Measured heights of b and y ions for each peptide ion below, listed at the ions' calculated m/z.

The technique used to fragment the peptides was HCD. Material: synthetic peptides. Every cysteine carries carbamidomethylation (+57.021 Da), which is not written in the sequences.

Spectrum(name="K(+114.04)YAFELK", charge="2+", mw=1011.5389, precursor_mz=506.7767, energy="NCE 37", x=[147.113,260.197,389.239,477.246,536.308,607.345,624.314,753.357,770.408], intensity=[999,809,260,240,400,799,130,120,509], ann=["y1","y2","y3","b3","y4","y5","b4","b5","y6"])

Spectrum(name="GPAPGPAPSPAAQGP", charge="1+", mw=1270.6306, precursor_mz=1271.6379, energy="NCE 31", x=[323.171,540.278,548.283,724.362,732.367,892.452,900.457,949.474,971.495,1046.526,1099.553,1117.564,1156.575], intensity=[200,330,170,480,160,120,90,120,80,999,120,70,100], ann=["b4","y6","b7","y8","b9","y10","b11","y11","b12","y12","b13","y13","b14"])

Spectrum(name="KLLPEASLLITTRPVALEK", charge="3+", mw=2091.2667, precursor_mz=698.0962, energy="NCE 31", x=[147.113,242.186,276.155,355.270,389.239,460.277,656.398,677.427,720.943,756.461,820.983,852.519,869.509,909.067,913.547,926.051,965.603,973.588,982.593,1014.594,1127.678,1240.762,1353.846,1440.878], intensity=[93,58,46,209,12,23,35,12,46,81,58,58,999,35,35,290,35,46,105,93,70,58,12,23], ann=["y1","b2","y2","b3","y3","y4","y6","y12²⁺","y13²⁺","y14²⁺","y15²⁺","b8","y16²⁺","b17²⁺","y8","y17²⁺","b9","b18²⁺","y18²⁺","y9","y10","y11","y12","y13"])

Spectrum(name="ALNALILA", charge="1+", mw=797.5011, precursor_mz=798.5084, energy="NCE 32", x=[185.128,299.171,370.208,483.293,596.377], intensity=[100,649,999,619,180], ann=["b2","b3","b4","b5","b6"])

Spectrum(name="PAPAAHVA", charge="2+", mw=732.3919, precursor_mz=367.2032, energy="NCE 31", x=[169.097,273.145,283.158,326.182,337.187,397.219,408.224,468.257,565.309], intensity=[999,390,779,430,290,450,440,320,719], ann=["b2","b6²⁺","y6²⁺","y3","b4","y4","b5","y5","y6"])

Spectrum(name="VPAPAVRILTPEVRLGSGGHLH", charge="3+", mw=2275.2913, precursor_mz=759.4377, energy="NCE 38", x=[156.077,197.128,268.166,269.161,436.255,516.789,691.425,750.456,871.495,936.047,1004.576,1005.074,1018.641,1040.592,1061.118,1089.119,1244.736], intensity=[999,60,40,90,20,20,20,10,10,110,140,120,10,20,20,30,60], ann=["y1","b2","b3","y2","b5","y10²⁺","b7","b14²⁺","y16²⁺","b19²⁺","b20²⁺","y19²⁺","b10","y20²⁺","b21²⁺","y21²⁺","b12"])

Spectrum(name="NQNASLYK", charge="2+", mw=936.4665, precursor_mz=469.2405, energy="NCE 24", x=[147.113,243.109,310.176,357.152,412.219,423.260,428.189,510.292,515.221,581.329,695.372,791.368,823.431], intensity=[250,420,330,50,120,140,40,200,10,310,999,10,40], ann=["y1","b2","y2","b3","y7²⁺","y3","b4","y4","b5","y5","y6","b7","y7"])

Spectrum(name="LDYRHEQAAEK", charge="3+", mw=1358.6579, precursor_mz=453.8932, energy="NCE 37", x=[147.113,229.118,276.155,343.174,347.193,392.182,407.696,418.230,471.725,507.244,542.762,546.288,548.283,566.281,623.794,675.331,685.342,814.384,942.443,1013.480], intensity=[729,150,260,110,260,40,230,230,999,310,70,60,190,220,170,60,190,210,20,10], ann=["y1","b2","y2","b5²⁺","y3","b3","b6²⁺","y4","b7²⁺","b8²⁺","b9²⁺","y5","b4","y9²⁺","y10²⁺","y6","b5","b6","b7","b8"])

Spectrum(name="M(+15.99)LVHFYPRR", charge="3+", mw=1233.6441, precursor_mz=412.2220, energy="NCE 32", x=[175.119,214.640,261.127,331.220,360.195,369.706,428.273,438.235,487.770,544.312,591.336,738.405,875.464], intensity=[350,30,60,10,150,300,160,999,659,180,130,170,10], ann=["y1","y3²⁺","b2","y2","b3","y5²⁺","y3","y6²⁺","y7²⁺","y8²⁺","y4","y5","y6"])